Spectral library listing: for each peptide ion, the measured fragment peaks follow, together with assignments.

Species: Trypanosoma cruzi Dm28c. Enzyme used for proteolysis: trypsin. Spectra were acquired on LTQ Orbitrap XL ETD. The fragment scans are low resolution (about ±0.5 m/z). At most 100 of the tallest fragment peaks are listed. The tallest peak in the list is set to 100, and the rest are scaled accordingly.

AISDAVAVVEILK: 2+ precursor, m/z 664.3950
242.2 <4> "y2-H2O"
261.2 <3>
345.1 <5>
355.2 <4>
369.2 <5> "b4-H2O"
373.2 <8> "y3"
387.2 <4> "b4"
412.2 <4>
413.2 <4>
424.2 <3>
426.2 <4>
430.3 <4> "a5"
440.3 <4> "b5-H2O"
441.3 <4>
444.3 <9>
451.4 <4>
458.3 <11> "b5"
468.4 <3>
470.4 <3>
497.4 <3>
502.4 <37> "y4"
503.3 <7> "y4+i"
512.3 <4>
515.3 <3>
516.5 <4>
525.0 <5>
529.4 <11>
539.3 <11> "b6-H2O"
540.3 <3> "b6-H2O+i"
543.3 <3>
552.3 <8>
557.3 <27> "b6"
558.4 <9> "b6+i"
566.5 <15>
567.4 <3>
572.6 <4>
577.9 <3>
583.3 <6>
584.1 <4>
592.2 <3>
600.4 <3> "a7"
601.4 <43> "y5"
602.4 <7> "y5+i"
610.4 <5> "b7-H2O"
613.3 <3>
614.3 <6>
619.3 <3>
620.2 <4>
624.2 <3>
625.3 <5>
628.4 <22> "b7"
629.3 <10> "b7+i"
630.4 <3>
632.5 <6>
633.7 <4>
636.4 <3>
637.5 <3>
681.2 <3>
700.5 <43> "y6"
701.6 <9> "y6+i"
702.7 <4>
709.5 <5>
713.5 <3>
723.8 <7>
724.7 <11>
725.5 <3>
727.4 <21> "b8"
728.5 <6> "b8+i"
735.4 <4>
762.1 <4>
765.5 <3>
771.5 <100> "y7"
772.5 <24> "y7+i"
776.5 <20>
777.5 <4>
780.8 <3>
826.5 <25> "b9"
827.5 <8> "b9+i"
856.7 <4>
870.6 <36> "y8"
871.6 <14> "y8+i"
874.8 <13>
875.7 <4>
904.6 <4>
908.5 <9>
909.5 <5>
910.5 <3>
941.6 <9> "y9"
942.6 <4> "y9+i"
955.3 <8>
995.6 <3>
1056.8 <9> "y10"
1066.5 <6>
1067.6 <4>
1068.6 <7> "b11"
1069.6 <3> "b11+i"
1143.6 <37> "y11"
1144.6 <15> "y11+i"
1181.6 <9> "b12"
1182.6 <6> "b12+i"
P(correct): 99%

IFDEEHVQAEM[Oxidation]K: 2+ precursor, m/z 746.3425
294.1 <5> "y2"
375.3 <5>
376.2 <4> "b3"
405.2 <5> "y3-H2O"
430.1 <7>
487.3 <4> "b4-H2O"
488.3 <4>
489.3 <4>
494.3 <9> "y4"
505.3 <4> "b4"
518.1 <5>
521.4 <3>
527.0 <6>
541.3 <5>
550.0 <5>
558.3 <7>
559.3 <4>
566.4 <3>
584.4 <16>
600.5 <4>
602.2 <4>
604.3 <5> "y5-H2O"
605.3 <11> "y5-NH3"
614.4 <4>
616.4 <19> "y10(2+) or b5-H2O"
617.4 <8>
618.3 <3>
622.3 <11> "y5"
623.3 <4> "y5+i"
624.2 <4>
634.4 <4>
639.6 <4>
649.1 <4>
655.4 <3>
657.5 <16>
658.4 <12>
663.5 <4>
671.5 <4>
674.5 <3>
678.9 <4>
680.6 <4>
681.4 <6>
682.4 <5>
683.3 <5>
685.4 <5>
687.4 <4>
690.0 <14> "y11(2+)"
691.5 <10>
693.4 <4>
695.2 <11>
696.6 <5>
697.4 <3>
698.3 <4>
699.4 <4>
700.4 <8>
701.3 <9>
702.3 <4>
703.2 <5>
704.2 <5>
705.3 <6>
706.0 <11>
706.7 <5>
707.6 <6>
709.3 <5>
710.4 <12>
711.4 <9>
712.5 <8>
713.6 <10>
714.5 <100>
715.4 <20>
716.4 <4>
717.4 <5>
718.5 <7>
719.5 <4>
721.4 <11> "y6"
771.4 <8> "b6"
772.4 <5> "b6+i"
794.4 <6>
842.6 <4>
858.4 <16> "y7"
859.5 <7> "y7+i"
863.2 <4>
870.4 <20> "b7"
871.5 <10> "b7+i"
906.7 <4>
919.8 <4>
923.5 <4>
987.4 <7> "y8"
988.5 <4> "y8+i"
998.5 <12> "b8"
999.4 <6> "b8+i"
1069.5 <7> "b9"
1116.4 <4> "y9"
1167.5 <6>
1168.5 <4>
1198.5 <14> "b10"
1199.5 <8> "b10+i"
1231.4 <8> "y10"
1232.5 <5> "y10+i"
1345.6 <4> "b11"
P(correct): 99%

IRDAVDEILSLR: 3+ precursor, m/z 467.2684
225.1 <2>
244.5 <5>
245.2 <4>
263.2 <3>
288.2 <9> "y2"
292.5 <3>
301.3 <7>
302.3 <2>
308.9 <2>
315.2 <2>
326.4 <2>
335.9 <6>
338.3 <2>
350.8 <2>
354.0 <2>
358.2 <3>
359.2 <2>
363.5 <2>
365.6 <4>
369.4 <3>
373.2 <2>
375.3 <62> "y3"
376.2 <8> "y3+i"
377.2 <2>
378.9 <2>
383.2 <2>
385.3 <2> "b3"
386.3 <7>
387.3 <3>
390.4 <3>
391.3 <4>
392.4 <3>
393.4 <2>
396.1 <2>
399.2 <2>
400.3 <19> "b7(2+)"
401.2 <2>
403.2 <3>
404.3 <2>
405.3 <3>
407.3 <6>
409.4 <2>
410.5 <3>
411.9 <2>
414.3 <5>
420.4 <3>
421.3 <5>
422.2 <4>
423.3 <10> "y7(2+)"
424.3 <3>
425.2 <4>
426.5 <2>
430.5 <3>
431.3 <7>
432.4 <5>
433.9 <23>
434.8 <4>
436.0 <2>
437.3 <2>
438.9 <9>
440.3 <5>
441.4 <2>
442.7 <15>
444.9 <2>
470.4 <3> "y4-H2O"
471.4 <2>
488.4 <100> "y4"
489.3 <17> "y4+i"
491.0 <2>
499.4 <19> "y9-H2O(2+)"
500.5 <2>
504.3 <2>
512.3 <2>
513.5 <30> "b9(2+)"
537.1 <3>
548.0 <3>
555.4 <12> "b5"
556.9 <14> "b10(2+) or y10-H2O(2+)"
583.4 <2>
591.2 <3>
601.5 <10> "y5"
602.5 <2> "y5+i"
604.4 <3>
613.6 <3>
627.5 <4>
632.5 <4>
668.4 <2>
670.4 <5> "b6"
680.4 <5>
685.5 <3>
686.5 <7>
700.5 <3>
730.5 <2> "y6"
799.5 <34> "b7"
800.5 <9> "b7+i"
813.4 <6>
814.4 <2>
845.6 <2>
912.5 <12> "b8"
913.5 <7> "b8+i"
P(correct): 99%